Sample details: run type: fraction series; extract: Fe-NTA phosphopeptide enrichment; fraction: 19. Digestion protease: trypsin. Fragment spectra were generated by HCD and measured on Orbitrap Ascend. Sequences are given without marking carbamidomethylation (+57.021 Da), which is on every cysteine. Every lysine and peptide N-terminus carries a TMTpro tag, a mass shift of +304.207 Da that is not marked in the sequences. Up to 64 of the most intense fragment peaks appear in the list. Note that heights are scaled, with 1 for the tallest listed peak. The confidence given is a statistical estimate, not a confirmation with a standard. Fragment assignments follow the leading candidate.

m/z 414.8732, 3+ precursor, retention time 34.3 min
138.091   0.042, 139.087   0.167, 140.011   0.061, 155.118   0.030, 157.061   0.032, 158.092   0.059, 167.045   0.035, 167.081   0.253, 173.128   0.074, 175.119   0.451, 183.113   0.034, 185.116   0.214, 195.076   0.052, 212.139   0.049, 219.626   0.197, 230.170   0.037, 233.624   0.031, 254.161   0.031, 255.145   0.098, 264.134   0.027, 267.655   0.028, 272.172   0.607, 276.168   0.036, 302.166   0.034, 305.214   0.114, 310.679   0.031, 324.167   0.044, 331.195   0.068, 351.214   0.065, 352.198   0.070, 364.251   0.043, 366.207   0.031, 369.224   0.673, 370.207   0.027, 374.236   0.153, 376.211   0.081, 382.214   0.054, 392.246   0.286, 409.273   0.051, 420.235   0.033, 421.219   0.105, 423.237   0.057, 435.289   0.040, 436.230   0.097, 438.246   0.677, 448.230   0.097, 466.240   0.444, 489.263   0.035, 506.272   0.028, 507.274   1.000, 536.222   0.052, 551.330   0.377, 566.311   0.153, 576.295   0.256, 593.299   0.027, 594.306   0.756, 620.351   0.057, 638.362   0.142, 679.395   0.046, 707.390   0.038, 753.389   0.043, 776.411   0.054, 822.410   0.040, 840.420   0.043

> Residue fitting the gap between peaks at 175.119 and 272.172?
Here the gap is 97.053, a match for proline (P) with its residue mass of 97.053.

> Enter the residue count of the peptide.
It contains 8 residues.

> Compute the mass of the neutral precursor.
The neutral mass is 1241.598 Da, from (m/z − 1.00728) × 3.

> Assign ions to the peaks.
175.119	y1 +R
272.172	y2 +P
369.224	y3 +P
185.116	y3²⁺
536.222	y4 +S[+79.9663]
392.246	b1 +S
507.274	b2 +D
594.306	b3 +S
707.390	b4 +L
158.092	y1-NH3
254.161	y2-H2O
255.145	y2-NH3
351.214	y3-H2O
352.198	y3-NH3
438.246	y4-H3PO4
219.626	y4-H3PO4²⁺
551.330	y5-H3PO4
276.168	y5-H3PO4²⁺
638.362	y6-H3PO4
753.389	y7-H3PO4
489.263	b2-H2O
576.295	b3-H2O
776.411	b5-H3PO4
364.251	a1
566.311	a3
679.395	a4
382.214	prec-H3PO4³⁺
305.214	cleaved tag

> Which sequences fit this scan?
SDSLS[+79.9663]PPR
Confidence in the match: firm